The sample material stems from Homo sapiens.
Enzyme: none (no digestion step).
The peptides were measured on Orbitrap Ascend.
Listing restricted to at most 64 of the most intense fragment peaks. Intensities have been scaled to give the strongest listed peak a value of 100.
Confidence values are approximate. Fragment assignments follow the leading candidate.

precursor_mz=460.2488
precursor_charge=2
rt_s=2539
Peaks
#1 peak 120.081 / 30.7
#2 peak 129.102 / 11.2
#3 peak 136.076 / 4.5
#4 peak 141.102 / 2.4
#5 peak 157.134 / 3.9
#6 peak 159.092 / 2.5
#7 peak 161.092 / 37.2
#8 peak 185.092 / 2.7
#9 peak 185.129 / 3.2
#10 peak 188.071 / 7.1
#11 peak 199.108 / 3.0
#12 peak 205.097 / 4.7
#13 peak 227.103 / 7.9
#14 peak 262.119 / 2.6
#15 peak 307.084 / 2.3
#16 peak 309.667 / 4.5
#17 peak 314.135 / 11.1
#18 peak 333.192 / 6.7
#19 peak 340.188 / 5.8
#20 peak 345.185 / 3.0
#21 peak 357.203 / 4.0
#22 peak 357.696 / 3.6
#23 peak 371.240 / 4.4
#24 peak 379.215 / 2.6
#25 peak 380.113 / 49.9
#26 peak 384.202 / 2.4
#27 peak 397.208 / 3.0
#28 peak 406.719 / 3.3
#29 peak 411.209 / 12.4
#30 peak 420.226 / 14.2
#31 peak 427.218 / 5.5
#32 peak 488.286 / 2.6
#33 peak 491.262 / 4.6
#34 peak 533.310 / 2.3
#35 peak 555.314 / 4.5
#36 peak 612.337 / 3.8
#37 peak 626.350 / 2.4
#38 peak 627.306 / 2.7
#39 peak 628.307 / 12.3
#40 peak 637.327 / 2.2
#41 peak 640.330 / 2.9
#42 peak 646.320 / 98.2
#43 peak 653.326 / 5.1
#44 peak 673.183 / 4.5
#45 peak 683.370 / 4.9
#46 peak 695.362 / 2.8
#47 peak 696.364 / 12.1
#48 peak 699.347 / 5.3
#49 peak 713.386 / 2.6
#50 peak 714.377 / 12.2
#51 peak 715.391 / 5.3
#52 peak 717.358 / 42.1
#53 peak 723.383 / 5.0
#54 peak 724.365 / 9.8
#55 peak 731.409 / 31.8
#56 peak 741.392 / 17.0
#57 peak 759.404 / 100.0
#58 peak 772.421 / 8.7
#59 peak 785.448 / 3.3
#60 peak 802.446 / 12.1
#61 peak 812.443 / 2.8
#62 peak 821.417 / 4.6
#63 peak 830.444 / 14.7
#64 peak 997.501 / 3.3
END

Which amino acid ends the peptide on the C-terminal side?
A, alanine.

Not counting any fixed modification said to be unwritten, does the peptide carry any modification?
Nope.

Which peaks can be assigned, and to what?
- immonium F, 120.081
- int IA-CO, 157.134
- y2, 161.092
- int SP, 185.092
- int IA, 185.129
- int PE-CO, 199.108
- b2, 205.097
- int PE, 227.103
- int SPE, 314.135
- b3, 333.192
- int PEI, 340.188
- b8-H2O++, 406.719
- b4, 420.226
- int SPEI, 427.218
- b6-H2O, 628.307
- b6, 646.320
- a7, 731.409
- b7-H2O, 741.392
- b7, 759.404
- y8, 772.421
- a8, 802.446
- b8, 830.444

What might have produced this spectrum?
FGKSPEIAA
Reliability: almost certain